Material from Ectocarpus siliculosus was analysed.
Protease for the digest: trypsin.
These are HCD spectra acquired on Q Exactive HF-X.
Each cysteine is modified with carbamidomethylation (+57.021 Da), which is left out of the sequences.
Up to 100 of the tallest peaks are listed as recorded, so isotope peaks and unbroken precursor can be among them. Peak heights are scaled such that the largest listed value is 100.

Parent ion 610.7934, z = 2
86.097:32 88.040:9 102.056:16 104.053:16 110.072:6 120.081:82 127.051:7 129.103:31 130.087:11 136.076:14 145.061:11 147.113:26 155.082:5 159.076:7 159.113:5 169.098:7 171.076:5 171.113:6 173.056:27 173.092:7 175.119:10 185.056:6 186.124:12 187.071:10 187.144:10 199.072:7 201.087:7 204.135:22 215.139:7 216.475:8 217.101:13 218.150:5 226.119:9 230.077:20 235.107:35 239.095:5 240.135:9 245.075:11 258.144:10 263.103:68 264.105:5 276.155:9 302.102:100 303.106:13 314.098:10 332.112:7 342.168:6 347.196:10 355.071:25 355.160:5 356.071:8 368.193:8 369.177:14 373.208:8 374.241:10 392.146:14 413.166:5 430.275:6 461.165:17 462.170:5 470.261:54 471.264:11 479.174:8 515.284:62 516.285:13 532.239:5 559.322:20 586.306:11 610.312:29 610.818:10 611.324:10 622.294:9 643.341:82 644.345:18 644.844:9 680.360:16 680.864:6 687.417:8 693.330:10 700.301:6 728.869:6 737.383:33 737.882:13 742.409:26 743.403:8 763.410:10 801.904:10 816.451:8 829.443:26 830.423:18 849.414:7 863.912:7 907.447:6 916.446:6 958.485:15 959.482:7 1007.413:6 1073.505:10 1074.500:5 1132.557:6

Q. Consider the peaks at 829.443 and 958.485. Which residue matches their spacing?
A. The gap amounts to 129.042; the matching residue is glutamate (E) at residue mass 129.043.

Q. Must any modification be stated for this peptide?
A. Negative.

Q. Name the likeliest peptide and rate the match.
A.
- FDESVGAPAAEK (high, 99%)

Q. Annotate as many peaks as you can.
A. 147.113 [y1 +K] | 276.155 [y2 +E] | 347.196 [y3 +A] | 515.284 [y5 +PA] | 643.341 [y7 +GA] | 742.409 [y8 +V] | 829.443 [y9 +S] | 958.485 [y10 +E] | 1073.505 [y11 +D] | 263.103 [b2 +FD] | 392.146 [b3 +E] | 479.174 [b4 +S] | 129.103 [y1-H2O] | 130.087 [y1-NH3] | 258.144 [y2-H2O] | 461.165 [b4-H2O] | 235.107 [a2] | 226.119 [int GAP] | 240.135 [int APA] | 314.098 [int DES-H2O] | 332.112 [int DES] | 369.177 [int PAAE] | 88.040 [Imm-D] | 102.056 [Imm-E] | 120.081 [Imm-F] | 264.105 [b2 13C] | 462.170 [b4-H2O 13C] | 516.285 [y5 13C] | 644.345 [y7 13C] | 959.482 [y10 13C] | 1074.500 [y11 13C]

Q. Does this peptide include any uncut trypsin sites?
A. It has none.